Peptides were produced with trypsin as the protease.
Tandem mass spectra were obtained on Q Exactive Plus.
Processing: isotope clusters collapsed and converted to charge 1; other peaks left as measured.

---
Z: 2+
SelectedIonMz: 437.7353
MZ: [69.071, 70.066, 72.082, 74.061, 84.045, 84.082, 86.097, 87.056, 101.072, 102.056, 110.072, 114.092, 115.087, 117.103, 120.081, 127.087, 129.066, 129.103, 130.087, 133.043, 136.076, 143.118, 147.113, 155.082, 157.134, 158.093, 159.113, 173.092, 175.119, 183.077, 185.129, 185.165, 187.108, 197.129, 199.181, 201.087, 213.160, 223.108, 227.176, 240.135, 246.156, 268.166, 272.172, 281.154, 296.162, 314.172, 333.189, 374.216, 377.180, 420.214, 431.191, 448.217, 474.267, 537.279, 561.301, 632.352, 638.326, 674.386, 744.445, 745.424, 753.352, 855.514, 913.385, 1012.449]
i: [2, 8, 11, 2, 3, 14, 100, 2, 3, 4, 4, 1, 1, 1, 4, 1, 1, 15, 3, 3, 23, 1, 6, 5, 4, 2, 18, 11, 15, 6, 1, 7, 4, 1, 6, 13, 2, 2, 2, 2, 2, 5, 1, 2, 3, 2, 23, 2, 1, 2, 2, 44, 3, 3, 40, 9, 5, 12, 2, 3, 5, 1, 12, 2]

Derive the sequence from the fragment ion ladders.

The precursor sits at m/z 437.7353 with charge 2+, so the neutral mass is 873.456 Da.

Start at 19.018 (water plus a proton) and follow the y series from the C-terminus:
y1 175.119: +156.101 = R
y2 246.156: +71.037 = A
y3 333.189: +87.033 = S
y4 448.217: +115.028 = D
y5 561.301: +113.084 = L/I
y6 674.386: +113.085 = L/I
y7 745.424: +71.038 = A
Remaining mass between the last y ion and MH+: 129.04 = E

b ladder (N-terminus first), start = proton (1.007):
b2 201.087: +200.080 = a gap (could be A + E, in either order)
b3 314.172: +113.085 = L/I

The peptide matched here is EAIIDSAR; its mass is calculated as 873.456 Da. The masses do not tell L from I, so that choice is not read from the ladders.

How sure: 0.99
Peak annotations: 84.05 [E-H2O immonium]; 86.10 [L/I immonium]; 102.06 [a1]; 157.13 [internal-AI-CO]; 158.09 [y1-NH3]; 173.09 [a2]; 175.12 [y1]; 183.08 [b2-H2O]; 185.13 [internal-AI]; 199.18 [internal-II-CO]; 201.09 [b2]; 227.18 [internal-II]; 246.16 [y2]; 281.15 [y5++]; 296.16 [b3-H2O]; 314.17 [b3]; 333.19 [y3]; 431.19 [y4-NH3]; 448.22 [y4]; 561.30 [y5]; 674.39 [y6]; 745.42 [y7]